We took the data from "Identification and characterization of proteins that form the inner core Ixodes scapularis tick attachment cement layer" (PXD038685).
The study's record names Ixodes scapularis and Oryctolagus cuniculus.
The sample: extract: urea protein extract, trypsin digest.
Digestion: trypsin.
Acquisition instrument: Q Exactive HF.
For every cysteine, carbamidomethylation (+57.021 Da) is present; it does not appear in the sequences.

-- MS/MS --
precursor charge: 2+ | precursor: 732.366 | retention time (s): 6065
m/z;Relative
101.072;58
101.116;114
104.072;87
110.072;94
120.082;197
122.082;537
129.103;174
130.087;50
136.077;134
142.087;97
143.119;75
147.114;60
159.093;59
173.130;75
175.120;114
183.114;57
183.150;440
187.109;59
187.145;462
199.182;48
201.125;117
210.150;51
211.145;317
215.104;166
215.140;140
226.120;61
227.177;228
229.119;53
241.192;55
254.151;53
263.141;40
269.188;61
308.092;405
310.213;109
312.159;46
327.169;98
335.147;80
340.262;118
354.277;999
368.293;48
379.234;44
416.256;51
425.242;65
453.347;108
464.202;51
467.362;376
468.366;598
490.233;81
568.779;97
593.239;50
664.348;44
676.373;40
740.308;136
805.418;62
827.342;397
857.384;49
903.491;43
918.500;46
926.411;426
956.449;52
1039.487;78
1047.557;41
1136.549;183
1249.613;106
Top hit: VDLPIVSFEECR (99%)
Modifications: only the fixed ones; Elemental formula: C64H102N16O21S; Calculated mass: 1462.7126 Da; Intensity explained: 22%; Bonds covered: 8 of 11; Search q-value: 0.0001; Protein: Ovochymase, putative (IscW_ISCW013013, B7QFV9); Observed mass: 1462.717 Da
Annotated peaks: [(120.082, "imm F"), (175.120, "y1"), (187.109, "a2"), (215.104, "b2"), (310.213, "int(PIV)"), (425.242, "b4"), (568.779, "y9++"), (593.239, "y4"), (740.308, "y5"), (827.342, "y6"), (926.411, "y7"), (1039.487, "y8"), (1136.549, "y9")]